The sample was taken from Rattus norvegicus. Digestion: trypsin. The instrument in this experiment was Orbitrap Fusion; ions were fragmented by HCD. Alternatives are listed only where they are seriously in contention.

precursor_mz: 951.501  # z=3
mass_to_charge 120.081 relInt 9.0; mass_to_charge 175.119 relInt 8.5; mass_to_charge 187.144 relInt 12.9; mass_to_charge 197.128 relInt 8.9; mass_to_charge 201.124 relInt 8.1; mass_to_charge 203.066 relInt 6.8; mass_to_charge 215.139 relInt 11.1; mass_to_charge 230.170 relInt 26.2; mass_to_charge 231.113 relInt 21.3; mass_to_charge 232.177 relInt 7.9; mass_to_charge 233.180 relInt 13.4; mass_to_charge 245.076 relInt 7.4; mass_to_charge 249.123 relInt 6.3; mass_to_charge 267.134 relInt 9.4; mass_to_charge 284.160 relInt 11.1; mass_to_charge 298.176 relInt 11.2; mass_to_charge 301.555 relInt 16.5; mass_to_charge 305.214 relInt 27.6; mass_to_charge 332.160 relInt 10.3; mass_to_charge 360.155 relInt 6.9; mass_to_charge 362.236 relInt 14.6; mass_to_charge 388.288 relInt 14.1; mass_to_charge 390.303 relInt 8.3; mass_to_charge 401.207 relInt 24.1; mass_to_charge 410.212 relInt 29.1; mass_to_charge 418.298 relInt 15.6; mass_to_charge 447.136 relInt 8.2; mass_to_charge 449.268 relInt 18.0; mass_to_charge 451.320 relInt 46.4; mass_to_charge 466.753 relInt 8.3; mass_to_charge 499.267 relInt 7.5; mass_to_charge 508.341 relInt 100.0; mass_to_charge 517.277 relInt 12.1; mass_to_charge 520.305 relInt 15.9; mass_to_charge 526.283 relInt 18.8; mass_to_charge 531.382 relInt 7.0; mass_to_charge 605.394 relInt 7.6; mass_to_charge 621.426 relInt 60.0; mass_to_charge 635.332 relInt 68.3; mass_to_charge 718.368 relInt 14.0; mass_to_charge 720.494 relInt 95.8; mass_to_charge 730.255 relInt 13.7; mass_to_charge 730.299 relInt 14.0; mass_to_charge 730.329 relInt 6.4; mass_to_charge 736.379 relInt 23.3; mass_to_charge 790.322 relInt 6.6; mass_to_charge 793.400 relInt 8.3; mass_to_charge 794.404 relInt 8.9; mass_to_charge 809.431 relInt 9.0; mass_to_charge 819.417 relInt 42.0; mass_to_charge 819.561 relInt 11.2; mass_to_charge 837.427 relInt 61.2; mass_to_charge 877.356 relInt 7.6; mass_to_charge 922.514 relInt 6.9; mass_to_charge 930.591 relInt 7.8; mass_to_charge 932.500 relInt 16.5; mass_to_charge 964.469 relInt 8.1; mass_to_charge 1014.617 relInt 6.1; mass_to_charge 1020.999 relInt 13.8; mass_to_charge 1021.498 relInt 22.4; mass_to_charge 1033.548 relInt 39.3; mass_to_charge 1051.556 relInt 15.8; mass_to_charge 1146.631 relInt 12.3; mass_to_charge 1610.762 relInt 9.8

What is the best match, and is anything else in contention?
  [+304.2071]-GSADTTITISDEDFM[+15.9949]EVVLGK[+304.2071] (prob. 0.90)

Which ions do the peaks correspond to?
y(2) = 508.341, y(4) = 720.494, b(4) = 635.332, b(6) = 837.427, y(3) = 621.426, y(1) = 451.320, b(6)-H2O = 819.417, b(8)-H2O = 1033.548, tag ion = 305.214, b(5) = 736.379, b(2) = 449.268, b(7)-H2O = 932.500, b(3) = 520.305, b(8) = 1051.556, b(1) = 362.236, b(5)-H2O = 718.368, internal-TI-CO = 187.144, b(9)-H2O = 1146.631, y(5) = 819.561, internal-TI = 215.139, b(13) = 1610.762, a(6) = 809.431, Imm-F = 120.081, internal-TI-H2O = 197.128, internal-SDED = 447.136, internal-IS = 201.124, y(6)-H2O = 930.591, internal-DE = 245.076, internal-SD = 203.066

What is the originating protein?
Peroxisomal multifunctional enzyme type 2 (Hsd17b4, P97852), residues 681 to 701.

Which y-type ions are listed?
y1, y2, y3, y4 and y5.

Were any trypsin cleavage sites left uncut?
No missed sites.